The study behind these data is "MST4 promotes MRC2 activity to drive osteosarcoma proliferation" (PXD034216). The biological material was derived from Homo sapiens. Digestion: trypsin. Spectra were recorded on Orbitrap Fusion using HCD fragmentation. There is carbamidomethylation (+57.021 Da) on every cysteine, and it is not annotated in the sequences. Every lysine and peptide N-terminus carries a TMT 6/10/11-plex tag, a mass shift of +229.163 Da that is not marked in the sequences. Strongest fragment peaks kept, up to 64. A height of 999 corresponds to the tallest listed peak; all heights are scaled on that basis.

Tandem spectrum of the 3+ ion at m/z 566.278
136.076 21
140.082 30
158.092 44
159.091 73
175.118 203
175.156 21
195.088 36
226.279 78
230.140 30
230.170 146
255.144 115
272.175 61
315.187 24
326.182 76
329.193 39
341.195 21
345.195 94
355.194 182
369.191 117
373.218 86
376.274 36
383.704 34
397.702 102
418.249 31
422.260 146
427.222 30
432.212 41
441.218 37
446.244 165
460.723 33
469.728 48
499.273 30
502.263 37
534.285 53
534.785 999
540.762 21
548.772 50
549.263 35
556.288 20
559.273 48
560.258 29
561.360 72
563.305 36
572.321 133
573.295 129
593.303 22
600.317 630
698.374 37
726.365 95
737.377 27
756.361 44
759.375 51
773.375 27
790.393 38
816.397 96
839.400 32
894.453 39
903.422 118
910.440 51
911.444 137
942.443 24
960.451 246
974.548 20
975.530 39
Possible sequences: {"DTPGHGSGWAETPR": 0.99}
Modified residues: only the fixed ones
Chemical formula: C70[13C]4H110N21[15N]O24
Calculated monoisotopic mass: 1695.8168 Da
Backbone bonds with an ion: 11 of 13
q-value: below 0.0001
Protein: Splicing factor 3B subunit 1 (SF3B1, O75533)
Residues: 302-315
Observed mass: 1695.812 Da
Residues whose order the peaks leave open: P3-G4, T12-P13
Ions assigned:
* 600.317 = b4
* 960.451 = y9
* 175.118 = y1
* 446.244 = b2
* 230.170 = whole tag
* 572.321 = a4
* 573.295 = y5
* 903.422 = y8
* 369.191 = b5(2+)
* 255.144 = y2-NH3
* 397.702 = b6(2+)
* 816.397 = y7
* 345.195 = b1
* 373.218 = y3
* 159.091 = imm. W
* 759.375 = y6
* 469.728 = b8(2+)
* 158.092 = y1-NH3
* 432.212 = b7-H2O(2+)
* 441.218 = b7(2+)
* 502.263 = y4
* 195.088 = int(GH)
* 549.263 = y10(2+)
* 460.723 = b8-H2O(2+)
* 418.249 = a2
* 737.377 = b5
* 942.443 = y9-H2O